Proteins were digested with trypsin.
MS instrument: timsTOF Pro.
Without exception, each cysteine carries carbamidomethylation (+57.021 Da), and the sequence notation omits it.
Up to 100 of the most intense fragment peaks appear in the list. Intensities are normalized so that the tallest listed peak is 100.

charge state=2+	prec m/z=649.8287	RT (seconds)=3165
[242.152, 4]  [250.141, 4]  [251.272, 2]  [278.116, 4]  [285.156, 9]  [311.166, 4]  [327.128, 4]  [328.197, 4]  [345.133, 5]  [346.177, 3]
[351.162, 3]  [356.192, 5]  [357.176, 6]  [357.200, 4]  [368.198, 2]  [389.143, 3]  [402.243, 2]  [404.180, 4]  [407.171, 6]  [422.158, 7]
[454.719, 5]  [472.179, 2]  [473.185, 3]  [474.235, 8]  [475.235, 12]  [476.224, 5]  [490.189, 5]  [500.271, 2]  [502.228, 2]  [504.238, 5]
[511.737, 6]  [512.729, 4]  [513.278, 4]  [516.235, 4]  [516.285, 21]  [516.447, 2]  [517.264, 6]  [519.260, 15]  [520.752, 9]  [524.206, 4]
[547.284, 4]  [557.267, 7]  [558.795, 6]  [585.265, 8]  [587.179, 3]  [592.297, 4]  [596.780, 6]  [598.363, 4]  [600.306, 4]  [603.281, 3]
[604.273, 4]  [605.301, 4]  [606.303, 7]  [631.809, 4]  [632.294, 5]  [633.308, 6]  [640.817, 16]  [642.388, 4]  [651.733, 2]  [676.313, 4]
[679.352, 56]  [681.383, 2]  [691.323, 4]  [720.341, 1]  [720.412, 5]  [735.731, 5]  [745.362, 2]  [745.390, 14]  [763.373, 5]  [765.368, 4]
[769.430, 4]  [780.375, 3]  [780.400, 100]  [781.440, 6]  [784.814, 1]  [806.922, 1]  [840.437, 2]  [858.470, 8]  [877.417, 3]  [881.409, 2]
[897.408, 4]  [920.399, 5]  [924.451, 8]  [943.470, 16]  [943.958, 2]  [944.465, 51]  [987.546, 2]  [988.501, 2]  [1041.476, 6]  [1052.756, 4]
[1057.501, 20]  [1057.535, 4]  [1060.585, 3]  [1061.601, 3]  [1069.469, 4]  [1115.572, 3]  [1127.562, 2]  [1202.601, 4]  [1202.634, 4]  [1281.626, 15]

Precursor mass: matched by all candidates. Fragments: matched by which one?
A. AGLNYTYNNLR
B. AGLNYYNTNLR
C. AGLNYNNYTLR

Answer: A (AGLNYTYNNLR). b and y ions matched: 10 for A, 8 for B and 7 for C.

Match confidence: almost certain, 99%
Assignments: y3 at 402.243, y4 at 516.285, y5 at 679.352, y6 at 780.400, y7 at 943.470, y8 at 1057.501, b3 at 242.152, b4 at 356.192, b5 at 519.260, b8 at 897.408, y6-NH3 at 763.373, y8-NH3++ at 520.752, y10-H2O++ at 605.301, b5-NH3 at 502.228, b6-NH3 at 603.281, b7-H2O at 765.368, a4 at 328.197, precursor-H2O++ at 640.817, int GLN at 285.156